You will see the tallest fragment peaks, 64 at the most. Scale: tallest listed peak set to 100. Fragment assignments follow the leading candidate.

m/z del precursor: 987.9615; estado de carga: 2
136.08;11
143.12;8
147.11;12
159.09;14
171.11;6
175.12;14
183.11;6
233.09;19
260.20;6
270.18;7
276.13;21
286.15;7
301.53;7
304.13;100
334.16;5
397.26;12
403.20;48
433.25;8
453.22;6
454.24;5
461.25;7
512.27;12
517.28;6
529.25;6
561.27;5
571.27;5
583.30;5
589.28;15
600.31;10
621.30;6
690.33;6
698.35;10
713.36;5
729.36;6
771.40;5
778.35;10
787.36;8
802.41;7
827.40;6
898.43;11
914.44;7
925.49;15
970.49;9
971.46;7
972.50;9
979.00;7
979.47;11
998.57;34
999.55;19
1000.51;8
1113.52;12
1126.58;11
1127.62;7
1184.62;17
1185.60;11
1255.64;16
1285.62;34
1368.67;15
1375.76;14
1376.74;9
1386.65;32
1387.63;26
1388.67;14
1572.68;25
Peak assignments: 147.11 -> y1 +K; 260.20 -> y2 +L; 397.26 -> y3 +H; 512.27 -> y4 +D; 698.35 -> y5 +W; 827.40 -> y6 +E; 898.43 -> y7 +A; 1113.52 -> y9 +NT; 1386.65 -> y12 +TGD; 1572.68 -> y13 +W; 233.09 -> b2 +[+27.9949]-FG; 304.13 -> b3 +A; 403.20 -> b4 +V; 589.28 -> b5 +W; 690.33 -> b6 +T; 778.35 -> y13-17^2+; 571.27 -> b5-18; 276.13 -> a3; 143.12 -> internal AV-28; 171.11 -> internal AV; 159.09 -> Imm-W
Sequence: [+27.9949]-FGAVWTGDNTAEWDHLK
Est. probability: 90%
Also possible: none close
PTMs: formylation on the N-terminus | Formula: C90H123N23O28 | Precursor error: +8.9 ppm | Intensity explained: 46% | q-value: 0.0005 | Protein match: Neutral alpha-glucosidase AB (GANAB, Q14697) | Position in protein: 611-627 | Organism: Homo sapiens | Observed mass: 1973.908 Da | Order taken from the database: F1-G2, G7-D8, N9-T10

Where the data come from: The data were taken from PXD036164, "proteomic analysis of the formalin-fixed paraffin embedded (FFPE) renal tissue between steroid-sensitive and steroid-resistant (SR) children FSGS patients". organism=Homo sapiens. Pediatric focal segmental glomerulosclerosis patients were compared by steroid response to find proteins and pathways linked to steroid resistance. Formalin-fixed paraffin-embedded renal biopsies from steroid-sensitive and steroid-resistant patients were profiled by label-free LC-MS/MS proteomics. Experimental condition: material: kidney biopsy, formalin-fixed paraffin-embedded; clinical group: focal segmental glomerulosclerosis (children). Cleavage enzyme: trypsin. Precursors were fragmented using HCD; instrument: Q Exactive HF.